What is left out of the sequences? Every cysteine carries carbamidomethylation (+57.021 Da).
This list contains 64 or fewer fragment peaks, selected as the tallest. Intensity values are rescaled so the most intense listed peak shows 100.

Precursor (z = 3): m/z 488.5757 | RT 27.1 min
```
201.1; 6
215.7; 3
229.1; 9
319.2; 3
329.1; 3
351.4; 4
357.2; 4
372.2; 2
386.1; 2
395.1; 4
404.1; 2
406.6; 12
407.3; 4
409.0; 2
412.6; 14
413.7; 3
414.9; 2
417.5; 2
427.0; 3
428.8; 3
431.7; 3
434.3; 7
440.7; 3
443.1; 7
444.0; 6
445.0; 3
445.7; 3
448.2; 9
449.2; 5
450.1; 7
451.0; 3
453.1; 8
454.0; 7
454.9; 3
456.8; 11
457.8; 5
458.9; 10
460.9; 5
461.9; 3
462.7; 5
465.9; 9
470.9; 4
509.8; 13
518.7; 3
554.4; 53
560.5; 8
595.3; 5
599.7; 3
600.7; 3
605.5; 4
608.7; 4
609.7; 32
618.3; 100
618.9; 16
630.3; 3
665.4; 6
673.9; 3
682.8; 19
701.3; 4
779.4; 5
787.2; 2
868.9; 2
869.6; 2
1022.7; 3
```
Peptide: VEQAT(fo)KPSFESGR
Chance of being right: 50%
Close rivals: VEQATKPS(fo)FESGR - 40%
Observed mass: 1462.705 Da
Peaks accounted for (top candidate):
201.1 → a(2)
229.1 → b(2)
319.2 → y(3)
357.2 → b(3)
406.6 → y(11)-H2O^3
412.6 → y(11)^3
448.2 → y(4)
509.8 → y(9)-H2O^2
554.4 → y(10)^2
595.3 → y(5)
609.7 → y(11)-H2O^2 or y(11)-NH3^2
618.3 → y(11)^2
682.8 → y(12)^2
779.4 → y(7)
869.6 → b(8)

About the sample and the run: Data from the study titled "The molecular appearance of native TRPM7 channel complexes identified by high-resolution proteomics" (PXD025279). Affinity purification with several anti-TRPM7 antibodies and label-free quantitative MS identified proteins that co-purify with native TRPM7 channels from rodent brain and HEK293 cells. Target-unrelated control antibodies and TRPM7 knockout cells served as negative controls. Proteins were proteolysed with trypsin. Analysis was carried out on LTQ Orbitrap Elite. Fragment tolerance: 0.5 m/z.